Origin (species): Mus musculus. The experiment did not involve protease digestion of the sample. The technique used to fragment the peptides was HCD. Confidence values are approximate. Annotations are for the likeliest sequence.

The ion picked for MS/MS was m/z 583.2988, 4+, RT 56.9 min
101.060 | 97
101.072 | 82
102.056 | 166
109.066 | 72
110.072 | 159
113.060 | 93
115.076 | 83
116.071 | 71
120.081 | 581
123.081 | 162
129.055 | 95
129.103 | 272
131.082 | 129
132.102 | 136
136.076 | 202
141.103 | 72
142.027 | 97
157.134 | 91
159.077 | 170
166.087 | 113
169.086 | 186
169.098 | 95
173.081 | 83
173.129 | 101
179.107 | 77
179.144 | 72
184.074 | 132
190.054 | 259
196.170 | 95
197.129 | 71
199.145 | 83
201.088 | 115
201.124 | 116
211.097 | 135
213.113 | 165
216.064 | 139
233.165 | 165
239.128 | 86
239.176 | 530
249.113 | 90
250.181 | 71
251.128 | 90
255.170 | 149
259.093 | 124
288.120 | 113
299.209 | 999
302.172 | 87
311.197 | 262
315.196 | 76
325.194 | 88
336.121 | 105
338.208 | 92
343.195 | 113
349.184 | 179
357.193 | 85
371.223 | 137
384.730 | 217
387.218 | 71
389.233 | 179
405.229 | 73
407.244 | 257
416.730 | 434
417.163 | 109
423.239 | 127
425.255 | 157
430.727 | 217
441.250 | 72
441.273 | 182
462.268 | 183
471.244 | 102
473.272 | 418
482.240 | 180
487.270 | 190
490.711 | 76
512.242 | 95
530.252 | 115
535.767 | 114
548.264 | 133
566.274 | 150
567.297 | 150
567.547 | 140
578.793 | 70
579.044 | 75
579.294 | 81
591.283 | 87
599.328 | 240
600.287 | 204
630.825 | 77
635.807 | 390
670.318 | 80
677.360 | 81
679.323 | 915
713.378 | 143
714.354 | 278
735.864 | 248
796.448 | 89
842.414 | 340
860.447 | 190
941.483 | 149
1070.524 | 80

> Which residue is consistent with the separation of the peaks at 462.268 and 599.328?
A residue mass of 137.059, that of histidine (H), matches the observed gap of 137.060.

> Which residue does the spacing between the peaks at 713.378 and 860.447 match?
The match is phenylalanine (F): gap 147.069, residue mass 147.068.

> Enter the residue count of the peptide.
Number of residues: 20.

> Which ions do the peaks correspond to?
* 349.184 = y3 +RSS
* 462.268 = y4 +L
* 599.328 = y5 +H
* 714.354 = y6 +D
* 842.414 = y7 +Q
* 941.483 = y8 +V
* 471.244 = y8++
* 1070.524 = y9 +E
* 535.767 = y9++
* 600.287 = y10++ +E
* 635.807 = y11++ +A
* 679.323 = y12++ +S
* 735.864 = y13++ +L
* 190.054 = b1 +[+42.0106]-M[+15.9949]
* 713.378 = b6
* 357.193 = b6++
* 860.447 = b7 +F
* 430.727 = b7++
* 487.270 = b8++ +L
* 630.825 = b11++ +SAE
* 591.283 = y10-H2O++
* 670.318 = y12-H2O++
* 796.448 = b7-CH4SO
* 567.297 = p-CH4SO++++
* 578.793 = p-H2O++++
* 579.044 = p-NH3++++
* 288.120 = SAE internal
* 417.163 = SAEE internal
* 101.072 = immonium Q
* 102.056 = immonium E
* 110.072 = immonium H
* 120.081 = immonium F
* 567.547 = p-CH4SO++++ M+1
* 579.294 = p-NH3++++ M+1

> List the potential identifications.
[+42.0106]-M[+15.9949]KRAPAFLSAEEVQDHLRSS
Posterior probability: 0.99
Close rivals: none found

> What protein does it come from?
Ketimine reductase mu-crystallin (Crym, O54983), residues 1 to 20.

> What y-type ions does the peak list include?
y3, y4, y5, y6, y7, y8, y9, y10, y11, y12 and y13.

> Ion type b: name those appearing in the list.
b1, b6, b7, b8 and b11.

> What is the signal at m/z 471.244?
What appears at m/z 471.244 is y8++, namely the last 8 residues (VQDHLRSS), charge 2+.